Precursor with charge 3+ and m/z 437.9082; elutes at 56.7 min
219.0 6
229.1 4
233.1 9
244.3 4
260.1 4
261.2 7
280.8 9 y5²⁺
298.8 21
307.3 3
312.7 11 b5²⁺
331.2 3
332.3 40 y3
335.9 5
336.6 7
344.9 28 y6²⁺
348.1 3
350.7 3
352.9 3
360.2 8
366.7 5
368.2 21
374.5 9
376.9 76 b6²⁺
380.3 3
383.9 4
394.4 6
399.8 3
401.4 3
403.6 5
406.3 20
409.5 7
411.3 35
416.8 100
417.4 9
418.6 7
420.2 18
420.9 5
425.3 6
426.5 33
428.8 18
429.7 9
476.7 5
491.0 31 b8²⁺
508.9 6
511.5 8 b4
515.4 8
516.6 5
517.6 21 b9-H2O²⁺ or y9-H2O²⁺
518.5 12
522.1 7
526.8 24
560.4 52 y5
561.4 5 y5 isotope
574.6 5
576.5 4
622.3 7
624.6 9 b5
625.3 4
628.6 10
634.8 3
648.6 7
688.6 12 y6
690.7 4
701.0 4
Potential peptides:
  M(+15.99)LHLLQDLANK (prob. 80%)
  anything else (prob. 20%)
Measured neutral mass: 1310.703 Da

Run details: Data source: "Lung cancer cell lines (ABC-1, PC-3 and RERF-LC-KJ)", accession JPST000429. The specimen is from Homo sapiens. Recorded for this sample: strain: PC-3; material: cells; health: lung adenocarcinoma. Cleaved with trypsin. Peptides were fragmented with CID and the spectra were recorded on LTQ Orbitrap. Expect fragment mass errors of up to 0.5 m/z.